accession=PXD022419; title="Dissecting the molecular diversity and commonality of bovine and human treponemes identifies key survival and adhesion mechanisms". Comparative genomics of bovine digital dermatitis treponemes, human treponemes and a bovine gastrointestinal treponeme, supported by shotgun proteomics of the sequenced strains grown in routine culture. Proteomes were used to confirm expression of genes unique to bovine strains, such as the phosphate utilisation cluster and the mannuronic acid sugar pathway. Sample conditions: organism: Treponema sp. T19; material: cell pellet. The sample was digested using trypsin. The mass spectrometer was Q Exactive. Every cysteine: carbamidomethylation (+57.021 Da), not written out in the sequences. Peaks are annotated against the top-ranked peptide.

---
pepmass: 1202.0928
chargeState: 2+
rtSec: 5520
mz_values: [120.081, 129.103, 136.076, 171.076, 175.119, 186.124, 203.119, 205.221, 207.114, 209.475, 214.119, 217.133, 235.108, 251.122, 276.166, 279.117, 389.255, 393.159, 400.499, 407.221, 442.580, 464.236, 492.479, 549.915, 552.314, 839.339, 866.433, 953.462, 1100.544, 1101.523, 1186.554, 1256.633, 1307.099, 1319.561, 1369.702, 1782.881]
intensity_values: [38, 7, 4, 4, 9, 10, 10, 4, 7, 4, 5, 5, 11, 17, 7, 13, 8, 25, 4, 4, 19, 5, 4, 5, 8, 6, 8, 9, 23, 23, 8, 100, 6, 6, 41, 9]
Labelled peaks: 175.119 y1 +R; 276.166 y2 +T; 389.255 y3 +L; 552.314 y4 +Y; 866.433 y7 +ANE; 953.462 y8 +S; 1100.544 y9 +F; 1256.633 y11 +GV; 1369.702 y12 +I; 1782.881 y16; 279.117 b2 +FM; 393.159 b3 +N; 1186.554 b11-H2O; 251.122 a2; 186.124 internal NV-CO; 207.114 internal FS-CO; 214.119 internal NV; 235.108 internal FS; 120.081 immonium F; 136.076 immonium Y
Likeliest peptide: FMNVEGENLIGVFSANEYLTR, 99%
Precursor error: +5.6 ppm | Share of listed intensity explained: 76% | Bonds covered: 12 of 20 | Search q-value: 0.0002 | Observed mass: 2402.171 Da